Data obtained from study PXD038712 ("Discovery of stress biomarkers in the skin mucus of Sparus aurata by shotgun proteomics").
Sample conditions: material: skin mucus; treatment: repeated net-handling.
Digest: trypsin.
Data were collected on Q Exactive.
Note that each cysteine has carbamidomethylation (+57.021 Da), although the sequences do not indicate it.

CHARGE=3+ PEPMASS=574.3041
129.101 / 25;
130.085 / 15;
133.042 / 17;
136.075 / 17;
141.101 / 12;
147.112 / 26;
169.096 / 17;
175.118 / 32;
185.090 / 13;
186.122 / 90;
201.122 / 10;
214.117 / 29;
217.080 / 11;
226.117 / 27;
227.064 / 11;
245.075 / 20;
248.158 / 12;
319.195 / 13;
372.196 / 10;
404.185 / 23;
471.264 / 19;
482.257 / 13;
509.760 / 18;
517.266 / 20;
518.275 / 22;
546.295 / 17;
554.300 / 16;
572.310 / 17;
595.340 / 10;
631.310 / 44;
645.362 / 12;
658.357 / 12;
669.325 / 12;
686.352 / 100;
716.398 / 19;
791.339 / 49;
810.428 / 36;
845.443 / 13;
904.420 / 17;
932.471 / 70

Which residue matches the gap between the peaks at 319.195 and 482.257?
Measured gap 163.062 versus residue mass 163.063: a match to tyrosine (Y).

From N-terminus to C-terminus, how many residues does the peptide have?
Residue count: 15.

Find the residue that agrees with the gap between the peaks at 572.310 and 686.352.
Observed difference: 114.042. Matching residue: asparagine (N). Residue mass: 114.043.

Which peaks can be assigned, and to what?
y1-H2O 129.101; y1-NH3 130.085; immonium Y 136.075; y1 147.112; y2 248.158; y3 319.195; b3 372.196; b4 471.264; y4 482.257; y9-NH3++ 509.760; y9++ 518.275; b5-H2O 554.300; b5 572.310; y5 595.340; a6 658.357; b6-NH3 669.325; b6 686.352; y7 810.428

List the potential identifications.
RQSVTNPQNTLYATK - 99%
Likely co-fragmented peptide: EDLCNLNDR/2 at m/z 574.75, with y1 175.118; b2 245.075; y3 404.185; y4 517.266; y5 631.310; y6 791.339; y7 904.420